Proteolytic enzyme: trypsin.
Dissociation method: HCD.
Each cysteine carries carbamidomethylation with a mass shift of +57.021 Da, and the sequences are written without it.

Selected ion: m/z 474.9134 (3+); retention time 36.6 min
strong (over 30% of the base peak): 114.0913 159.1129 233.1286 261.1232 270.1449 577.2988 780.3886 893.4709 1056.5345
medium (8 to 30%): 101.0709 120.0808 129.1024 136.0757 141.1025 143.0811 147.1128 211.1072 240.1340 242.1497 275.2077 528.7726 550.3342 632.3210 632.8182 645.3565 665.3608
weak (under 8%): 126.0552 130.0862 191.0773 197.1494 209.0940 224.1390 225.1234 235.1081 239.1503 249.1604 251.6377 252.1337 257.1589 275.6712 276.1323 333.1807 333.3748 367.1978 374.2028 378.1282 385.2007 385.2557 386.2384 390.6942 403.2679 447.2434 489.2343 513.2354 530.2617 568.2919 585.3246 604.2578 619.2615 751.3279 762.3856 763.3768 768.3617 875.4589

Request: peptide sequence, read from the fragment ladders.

The precursor's neutral mass is 1421.718 Da, given m/z 474.9134 and charge 3+.

y series, read from the C-terminus, beginning at water plus a proton (19.018):
y1 147.1128: +128.0950 = K
y2 275.2077: +128.0949 = K
y3 403.2679: +128.0602 = Q
y4 550.3342: +147.0663 = F
y5 665.3608: +115.0266 = D
y6 780.3886: +115.0278 = D
y7 893.4709: +113.0823 = L/I
y8 1056.5345: +163.0636 = Y
Remainder from the last y ion to MH+: 366.19 = residues not identified by this step

b series (read from the N-terminus; start 1.007, a proton):
b(n) 270.1449: +269.1376 = residues not identified by this step
b(n) 367.1978: +97.0529 = P
b(n) 530.2617: +163.0639 = Y

What the steps support is [gap 269.1376]PYLDDFQKK; they leave the rest open. Mass does not tell L from I, so L stands for either.

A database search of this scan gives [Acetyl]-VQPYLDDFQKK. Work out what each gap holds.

[Acetyl]-VQ accounts for the 269.1376 gap (calc. 269.138).
Peptide mass: 1421.719 Da (calculated).

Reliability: confident
Annotated peaks:
Q immonium: 101.0709
a1: 114.0913
F immonium: 120.0808
y1-18: 129.1024
y1-17: 130.0862
Y immonium: 136.0757
y1: 147.1128
int PY-28: 233.1286
a2: 242.1497
b2-18: 252.1337
int QK: 257.1589
int PY: 261.1232
b2: 270.1449
y2: 275.2077
y4^2: 275.6712
int FQ: 276.1323
y5^2: 333.1807
b3: 367.1978
int DDF: 378.1282
y9^3: 385.2007
y3-18: 385.2557
y3-17: 386.2384
y6^2: 390.6942
y3: 403.2679
y7^2: 447.2434
int PYLD: 489.2343
b4-17: 513.2354
y8^2: 528.7726
b4: 530.2617
y4: 550.3342
y9-18^2: 568.2919
y9^2: 577.2988
int PYLDD: 604.2578
y10-18^2: 632.3210
y10-17^2: 632.8182
y5: 665.3608
int PYLDDF: 751.3279
y6-18: 762.3856
y6: 780.3886
y7-18: 875.4589
y7: 893.4709
y8: 1056.5345